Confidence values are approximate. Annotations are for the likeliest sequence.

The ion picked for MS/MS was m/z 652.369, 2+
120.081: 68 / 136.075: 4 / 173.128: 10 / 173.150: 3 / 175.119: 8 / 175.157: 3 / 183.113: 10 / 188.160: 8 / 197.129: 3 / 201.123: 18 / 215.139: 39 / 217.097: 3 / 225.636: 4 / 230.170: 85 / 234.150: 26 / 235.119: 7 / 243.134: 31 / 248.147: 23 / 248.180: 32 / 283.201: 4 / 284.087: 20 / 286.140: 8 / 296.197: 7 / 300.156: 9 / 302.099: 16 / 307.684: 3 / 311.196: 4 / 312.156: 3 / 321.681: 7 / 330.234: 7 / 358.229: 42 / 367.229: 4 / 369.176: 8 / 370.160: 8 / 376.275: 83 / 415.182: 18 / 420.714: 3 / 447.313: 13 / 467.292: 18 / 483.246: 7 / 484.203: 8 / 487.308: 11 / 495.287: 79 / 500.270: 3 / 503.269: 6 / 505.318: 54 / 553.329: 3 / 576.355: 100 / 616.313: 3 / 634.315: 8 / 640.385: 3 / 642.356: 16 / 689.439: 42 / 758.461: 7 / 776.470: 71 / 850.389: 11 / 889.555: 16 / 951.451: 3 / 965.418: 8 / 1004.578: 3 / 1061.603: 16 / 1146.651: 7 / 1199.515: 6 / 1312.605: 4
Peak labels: y1 at 376.275, y2 at 505.318, y3 at 576.355, y4 at 689.439, y5 at 776.470, y6 at 889.555, y7 at 1004.578, y8 at 1061.603, b2 at 243.134, b3 at 300.156, b4 at 415.182, y2-18 at 487.308, y5-18 at 758.461, a2 at 215.139, internal LS-28 at 173.128, internal LS-18 at 183.113, internal LS at 201.123, internal EGD-18 at 284.087, internal GDL at 286.140, internal EGD at 302.099, whole tag at 230.170
Assignment: LEGDLSLAEK[TMT6plex] 99%
Formula: C54[13C]4H99N12[15N]O20 | Calculated monoisotopic mass: 1302.7234 Da | Share of listed intensity explained: 57% | Cleavages seen: 8 of 9 | Taxon: Homo sapiens | Observed mass: 1302.723 Da

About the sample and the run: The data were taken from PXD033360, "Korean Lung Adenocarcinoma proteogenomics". The sample comes from Homo sapiens. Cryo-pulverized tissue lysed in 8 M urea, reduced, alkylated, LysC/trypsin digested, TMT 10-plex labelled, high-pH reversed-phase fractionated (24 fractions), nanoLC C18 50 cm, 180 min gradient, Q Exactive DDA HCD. Conditions of this sample: material: lung tissue; clinical group: never-smoker lung adenocarcinoma without EGFR or ALK alteration; extract: tryptic peptides, high-pH reversed-phase fraction, global proteome; fraction: 13. The proteins were cleaved with trypsin. Instrument used: Q Exactive. Fragmentation used: HCD.